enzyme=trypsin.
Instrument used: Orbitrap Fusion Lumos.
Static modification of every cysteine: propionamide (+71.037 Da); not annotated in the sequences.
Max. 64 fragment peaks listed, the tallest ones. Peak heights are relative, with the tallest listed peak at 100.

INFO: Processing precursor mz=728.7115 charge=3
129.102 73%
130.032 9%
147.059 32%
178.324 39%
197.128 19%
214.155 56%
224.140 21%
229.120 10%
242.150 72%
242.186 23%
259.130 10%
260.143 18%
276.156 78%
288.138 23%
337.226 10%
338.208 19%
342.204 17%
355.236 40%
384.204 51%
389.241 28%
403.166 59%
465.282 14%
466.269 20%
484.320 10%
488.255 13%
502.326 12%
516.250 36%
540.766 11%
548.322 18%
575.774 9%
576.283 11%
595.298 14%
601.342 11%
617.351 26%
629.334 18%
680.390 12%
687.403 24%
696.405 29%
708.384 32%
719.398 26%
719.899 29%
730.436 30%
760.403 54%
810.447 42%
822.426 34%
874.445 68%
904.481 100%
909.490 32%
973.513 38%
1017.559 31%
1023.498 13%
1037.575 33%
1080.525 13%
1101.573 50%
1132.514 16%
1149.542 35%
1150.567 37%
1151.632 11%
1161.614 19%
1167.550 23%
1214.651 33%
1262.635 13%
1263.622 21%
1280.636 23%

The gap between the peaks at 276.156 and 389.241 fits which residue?
The spacing of 113.085 matches leucine or isoleucine (L/I), whose residue mass is 113.084.

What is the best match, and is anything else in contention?
VFHPNINSNGSICLDILKE
How sure: near certain
Alternative assignments: nothing close

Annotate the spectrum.
259.130 y2-NH3, 276.156 y2, 342.204 internal LDI, 384.204 b3, 389.241 y3, 403.166 internal CLD, 484.320 y4-H2O, 488.255 internal SICL, 502.326 y4, 516.250 internal ICLD, 540.766 b10 2+, 575.774 b11-NH3 2+, 595.298 b5, 617.351 y5, 629.334 y11-H2O 2+, 680.390 a6, 708.384 b6, 730.436 y6, 822.426 b7, 904.481 y7, 1017.559 y8, 1023.498 b9, 1080.525 b10, 1149.542 b11-H2O, 1161.614 y10, 1167.550 b11, 1262.635 b12-H2O, 1263.622 b12-NH3, 1280.636 b12

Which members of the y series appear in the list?
y2, y3, y4, y5, y6, y7, y8 and y10.

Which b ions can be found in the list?
b3, b5, b6, b7, b9, b10, b11 and b12.